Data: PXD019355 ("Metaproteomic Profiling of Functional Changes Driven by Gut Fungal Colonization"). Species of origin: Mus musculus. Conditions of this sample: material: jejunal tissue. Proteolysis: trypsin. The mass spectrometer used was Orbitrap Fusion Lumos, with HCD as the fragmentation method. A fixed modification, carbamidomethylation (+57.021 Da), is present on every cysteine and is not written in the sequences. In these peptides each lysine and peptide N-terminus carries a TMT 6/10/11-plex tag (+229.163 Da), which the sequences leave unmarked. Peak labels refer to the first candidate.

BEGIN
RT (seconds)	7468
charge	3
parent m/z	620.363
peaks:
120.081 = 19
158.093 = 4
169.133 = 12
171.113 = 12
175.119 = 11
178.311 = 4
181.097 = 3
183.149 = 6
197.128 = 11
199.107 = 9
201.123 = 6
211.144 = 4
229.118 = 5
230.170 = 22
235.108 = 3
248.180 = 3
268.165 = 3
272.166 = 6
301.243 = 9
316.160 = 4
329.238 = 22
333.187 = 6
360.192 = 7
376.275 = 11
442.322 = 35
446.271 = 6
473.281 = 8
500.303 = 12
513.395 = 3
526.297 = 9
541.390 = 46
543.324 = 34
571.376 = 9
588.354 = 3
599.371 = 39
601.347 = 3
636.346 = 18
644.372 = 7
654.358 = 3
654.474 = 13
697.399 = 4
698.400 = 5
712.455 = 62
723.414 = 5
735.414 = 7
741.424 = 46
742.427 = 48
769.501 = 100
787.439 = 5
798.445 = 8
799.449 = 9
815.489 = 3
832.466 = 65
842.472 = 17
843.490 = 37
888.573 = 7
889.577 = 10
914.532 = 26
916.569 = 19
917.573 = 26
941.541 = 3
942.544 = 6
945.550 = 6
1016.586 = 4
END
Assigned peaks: y1 175.119; y5 473.281; y6 636.346; y7 735.414; y8 832.466; y9 945.550; y10 1016.586; b1 329.238; b3 500.303; b4 599.371; b5 712.455; b6 843.490; b7 914.532; y1-NH3 158.093; a1 301.243; a4 571.376; PVY internal 360.192; tag ion 230.170
Peptide call: VNGVLMALPVYLAGGR
Chance of being right: 0.99
Runners-up: none
Chemical formula: C82[13C]4H144N21[15N]O21S
Calculated monoisotopic mass: 1858.0702 Da
Explained intensity: 38%
Bonds covered: 11 of 15
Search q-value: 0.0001
Organism: Mus musculus
Further peaks fit a co-eluting peptide: VLVLDFVTPTPLGTR [z=3] - y3 333.187; b2 442.322; y4 446.271; b3 541.390; y5 543.324; y6 644.372; b4 654.474; y7 741.424; b5 769.501; y8 842.472; b6 916.569; y9 941.541